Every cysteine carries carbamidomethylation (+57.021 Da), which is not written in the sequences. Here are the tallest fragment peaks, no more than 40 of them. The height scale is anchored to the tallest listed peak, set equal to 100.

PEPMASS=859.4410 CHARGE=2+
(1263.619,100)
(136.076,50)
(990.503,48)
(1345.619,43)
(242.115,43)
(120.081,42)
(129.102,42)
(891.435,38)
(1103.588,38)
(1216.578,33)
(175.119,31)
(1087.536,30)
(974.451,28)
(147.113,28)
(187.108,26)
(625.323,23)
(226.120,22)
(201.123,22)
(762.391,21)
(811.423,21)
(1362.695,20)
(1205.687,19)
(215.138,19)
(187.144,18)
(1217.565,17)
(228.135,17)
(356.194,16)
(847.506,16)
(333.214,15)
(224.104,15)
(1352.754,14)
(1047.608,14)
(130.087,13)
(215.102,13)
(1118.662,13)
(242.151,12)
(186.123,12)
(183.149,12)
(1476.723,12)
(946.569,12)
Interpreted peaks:
* 175.119 = y1
* 242.151 = b3
* 356.194 = b4
* 762.391 = y6
* 891.435 = y7
* 990.503 = y8
* 1103.588 = y9
* 1263.619 = y10
* 1362.695 = y11
* 1476.723 = y12
Possible sequences:
#1 AGINVCLVENMLQTR: 0.99
Chemical formula: C71H124N22O23S2
Calculated mass: 1716.8651 Da
Matched intensity: 33%
Backbone bonds with an ion: 8 of 14
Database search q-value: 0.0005
Residues whose order the peaks leave open: A1-I3, N10-T14

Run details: Sample details: organism: Metallosphaera javensis and Candidatus Micrarchaeota ARM-1; material: whole cells; treatment: co-culture with symbiont ARM-1. The proteins were cleaved with trypsin. Tandem mass spectra were obtained on Orbitrap Exploris 480 by means of HCD fragmentation.